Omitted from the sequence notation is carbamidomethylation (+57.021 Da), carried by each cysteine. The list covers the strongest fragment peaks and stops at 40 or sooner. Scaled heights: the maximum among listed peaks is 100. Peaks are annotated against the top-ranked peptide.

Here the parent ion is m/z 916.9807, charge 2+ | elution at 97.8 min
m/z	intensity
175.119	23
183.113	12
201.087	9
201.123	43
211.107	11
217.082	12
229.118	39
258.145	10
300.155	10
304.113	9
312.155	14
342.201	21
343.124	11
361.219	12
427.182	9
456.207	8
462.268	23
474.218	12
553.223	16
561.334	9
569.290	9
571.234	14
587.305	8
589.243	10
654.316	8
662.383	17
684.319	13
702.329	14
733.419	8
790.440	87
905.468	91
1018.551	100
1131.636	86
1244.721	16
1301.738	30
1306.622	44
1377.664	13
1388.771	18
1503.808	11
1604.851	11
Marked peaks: 175.119 -> y1 | 361.219 -> y3 | 462.268 -> y4 | 561.334 -> y5 | 662.383 -> y6 | 733.419 -> y7 | 790.440 -> y8 | 905.468 -> y9 | 1018.551 -> y10 | 1131.636 -> y11 | 1244.721 -> y12 | 1301.738 -> y13 | 1388.771 -> y14 | 1503.808 -> y15 | 1604.851 -> y16 | 229.118 -> b2 | 589.243 -> b6 | 702.329 -> b7 | 211.107 -> b2-H2O | 312.155 -> b3-H2O | 427.182 -> b4-H2O | 571.234 -> b6-H2O | 684.319 -> b7-H2O | 201.123 -> a2 | 217.082 -> int. TD | 258.145 -> int. SGL | 304.113 -> int. TDS | 342.201 -> int. LLD
Interpretation: EVTDSGLLLDGATVTSVR
ID confidence: confident
Competing matches: none in contention
Mods: none | Molecular formula: C77H133N21O30 | Calculated mass: 1831.9527 Da | Error: -3.2 ppm | Bonds covered: 15 of 17 | Residues the ladder does not order: E1-V2, S16-V17

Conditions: Species listed for the study: Alteromonas macleodii and Ruegeria pomeroyi DSS-3. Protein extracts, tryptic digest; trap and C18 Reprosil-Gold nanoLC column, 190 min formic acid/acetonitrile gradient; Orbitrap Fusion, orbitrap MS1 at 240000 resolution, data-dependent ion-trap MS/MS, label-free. Sample conditions: strain: DSS-3; material: cells; medium: glucose + acetate. Proteins were cut into peptides with trypsin. The experiment used Orbitrap Fusion as its mass spectrometer.